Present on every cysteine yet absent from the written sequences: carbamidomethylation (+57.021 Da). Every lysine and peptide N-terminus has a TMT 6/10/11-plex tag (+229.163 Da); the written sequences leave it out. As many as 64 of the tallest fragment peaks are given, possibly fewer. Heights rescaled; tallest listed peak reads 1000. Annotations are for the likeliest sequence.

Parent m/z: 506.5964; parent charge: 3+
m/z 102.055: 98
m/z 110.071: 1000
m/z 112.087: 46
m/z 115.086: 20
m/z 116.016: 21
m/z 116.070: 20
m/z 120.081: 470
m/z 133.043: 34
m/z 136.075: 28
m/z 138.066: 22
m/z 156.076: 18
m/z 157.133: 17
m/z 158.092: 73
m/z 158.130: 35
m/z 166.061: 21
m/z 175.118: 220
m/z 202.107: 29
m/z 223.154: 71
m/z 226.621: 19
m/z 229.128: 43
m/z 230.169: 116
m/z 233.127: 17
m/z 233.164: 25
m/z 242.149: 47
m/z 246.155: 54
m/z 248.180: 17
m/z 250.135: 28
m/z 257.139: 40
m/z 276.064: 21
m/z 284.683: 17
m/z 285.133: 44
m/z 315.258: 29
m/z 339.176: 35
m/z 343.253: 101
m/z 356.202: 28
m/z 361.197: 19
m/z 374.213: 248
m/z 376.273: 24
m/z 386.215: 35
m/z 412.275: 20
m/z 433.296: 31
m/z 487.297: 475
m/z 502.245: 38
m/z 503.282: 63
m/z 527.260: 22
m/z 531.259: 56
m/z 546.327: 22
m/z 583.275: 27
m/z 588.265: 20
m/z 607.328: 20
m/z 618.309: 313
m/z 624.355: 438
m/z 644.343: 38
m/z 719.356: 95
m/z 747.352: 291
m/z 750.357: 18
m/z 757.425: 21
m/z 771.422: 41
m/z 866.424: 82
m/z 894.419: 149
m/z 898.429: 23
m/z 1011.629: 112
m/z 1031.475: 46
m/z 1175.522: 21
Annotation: immonium E 102.055; immonium H 110.071; immonium R-NH3 112.087; immonium F 120.081; immonium C(cam) 133.043; y1-NH3 158.092; y1 175.118; y2-NH3 229.128; cleaved tag 230.169; internal IQ 242.149; y2 246.155; internal FH-CO 257.139; internal CD 276.064; internal FH 285.133; a1 315.258; b1 343.253; y3-H2O 356.202; y3 374.213; y6++ 386.215; y4 487.297; b2 503.282; internal EFHI 527.260; y9++ 588.265; y5-NH3 607.328; b3 618.309; y5 624.355; a4 719.356; b4 747.352; y6 771.422; a5 866.424; b5 894.419; b6 1031.475; y9 1175.522
Interpretation: ICDEFHIQAR (0.99)
PTMs: only the fixed ones | Molecular formula: C63[13C]4H105N18[15N]O19S | Precursor mass error: +0.9 ppm | Matched intensity: 84% | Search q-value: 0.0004 | Order taken from the database: none

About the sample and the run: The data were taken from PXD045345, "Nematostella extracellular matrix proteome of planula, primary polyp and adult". In terms of species, the sample is from Nematostella vectensis. Sample conditions: material: decellularized mesoglea (extracellular matrix). The proteins were cleaved with trypsin. The instrument in this experiment was Q Exactive.